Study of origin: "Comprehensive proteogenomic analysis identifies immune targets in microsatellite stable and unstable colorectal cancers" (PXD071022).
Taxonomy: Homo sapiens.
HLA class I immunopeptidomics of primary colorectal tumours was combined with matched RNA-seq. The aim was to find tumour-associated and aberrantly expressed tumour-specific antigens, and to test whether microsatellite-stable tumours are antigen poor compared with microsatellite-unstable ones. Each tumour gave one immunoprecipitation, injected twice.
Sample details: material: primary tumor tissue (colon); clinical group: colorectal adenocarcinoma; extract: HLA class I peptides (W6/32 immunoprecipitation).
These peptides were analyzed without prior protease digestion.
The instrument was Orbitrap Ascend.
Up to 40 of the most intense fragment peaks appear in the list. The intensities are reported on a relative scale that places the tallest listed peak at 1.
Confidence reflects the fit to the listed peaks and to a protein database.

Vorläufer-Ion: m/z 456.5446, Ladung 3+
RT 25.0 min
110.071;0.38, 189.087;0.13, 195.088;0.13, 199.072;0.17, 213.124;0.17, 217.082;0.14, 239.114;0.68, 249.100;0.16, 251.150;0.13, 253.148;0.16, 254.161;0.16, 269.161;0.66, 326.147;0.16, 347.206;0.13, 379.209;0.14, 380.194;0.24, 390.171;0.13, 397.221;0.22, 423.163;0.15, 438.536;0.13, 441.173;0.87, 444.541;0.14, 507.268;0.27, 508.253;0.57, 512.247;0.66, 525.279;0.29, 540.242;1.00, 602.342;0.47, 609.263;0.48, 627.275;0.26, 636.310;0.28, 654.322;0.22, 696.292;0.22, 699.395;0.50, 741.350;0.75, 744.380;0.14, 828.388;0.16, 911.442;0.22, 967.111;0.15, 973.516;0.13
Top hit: THSDVSSEQQHL 99%
Mods: none; Formula: C55H86N18O23; Theoretical neutral mass: 1366.6113 Da; From protein: Glucocorticoid receptor (NR3C1, P04150); Position in protein: 159-170; Taxon: Homo sapiens; Precursor neutral mass: 1366.612 Da; Order not shown by the fragments: T1-H2, H11-L12
Annotation: y2 (269.161), y3 (397.221), y4 (525.279), y5 (654.322), y6 (741.350), y7 (828.388), b2 (239.114), b3 (326.147), b4 (441.173), b5 (540.242), b6 (627.275), y2-H2O (251.150), y3-H2O (379.209), y3-NH3 (380.194), y4-H2O (507.268), y4-NH3 (508.253), y5-H2O (636.310), b4-H2O (423.163), b6-H2O (609.263), b7-H2O (696.292), a5 (512.247), internal-SE-CO (189.087), internal-SE-H2O (199.072), internal-SE (217.082), imm(H) (110.071)